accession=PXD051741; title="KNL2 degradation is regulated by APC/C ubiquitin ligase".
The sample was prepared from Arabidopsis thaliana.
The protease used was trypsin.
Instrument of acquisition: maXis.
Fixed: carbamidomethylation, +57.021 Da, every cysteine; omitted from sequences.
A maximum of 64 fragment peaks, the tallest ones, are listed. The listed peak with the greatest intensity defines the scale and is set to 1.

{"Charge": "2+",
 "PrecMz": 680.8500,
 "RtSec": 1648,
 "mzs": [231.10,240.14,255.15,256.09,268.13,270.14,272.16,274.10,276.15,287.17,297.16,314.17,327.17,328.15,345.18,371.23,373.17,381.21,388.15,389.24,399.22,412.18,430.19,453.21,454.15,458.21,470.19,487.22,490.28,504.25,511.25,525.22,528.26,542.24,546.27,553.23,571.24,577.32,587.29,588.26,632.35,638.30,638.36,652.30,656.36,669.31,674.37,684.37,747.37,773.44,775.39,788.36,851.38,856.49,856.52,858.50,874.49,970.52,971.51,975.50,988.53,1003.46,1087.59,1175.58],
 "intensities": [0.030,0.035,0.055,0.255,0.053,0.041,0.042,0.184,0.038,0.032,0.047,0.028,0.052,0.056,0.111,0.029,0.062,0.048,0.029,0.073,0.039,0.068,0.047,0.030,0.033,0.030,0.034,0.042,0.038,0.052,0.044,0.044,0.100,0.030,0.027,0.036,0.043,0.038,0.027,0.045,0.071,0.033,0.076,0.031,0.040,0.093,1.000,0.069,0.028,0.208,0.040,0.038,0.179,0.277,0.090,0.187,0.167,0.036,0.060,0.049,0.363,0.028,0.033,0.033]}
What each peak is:
276.15 → y2 +EK
389.24 → y3 +I
490.28 → y4 +T
577.32 → y5 +S
674.37 → y6 +P
773.44 → y7 +V
874.49 → y8 +T
988.53 → y9 +N
1087.59 → y10 +V
274.10 → b3 +GTD
373.17 → b4 +V
487.22 → b5 +N
588.26 → b6 +T
371.23 → y3-H2O
656.36 → y6-H2O
970.52 → y9-H2O
971.51 → y9-NH3
256.09 → b3-H2O
470.19 → b5-NH3
571.24 → b6-NH3
345.18 → a4
399.22 → PSTI internal
430.19 → TDVN internal
528.26 → PSTIE internal
ID: GTDVNTVPSTIEK (prob. 99%)
PTMs: none
Molecular formula: C57H97N15O23
Calculated monoisotopic mass: 1359.6882 Da
Matched intensity: 57%
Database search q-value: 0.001
Neutral mass: 1359.685 Da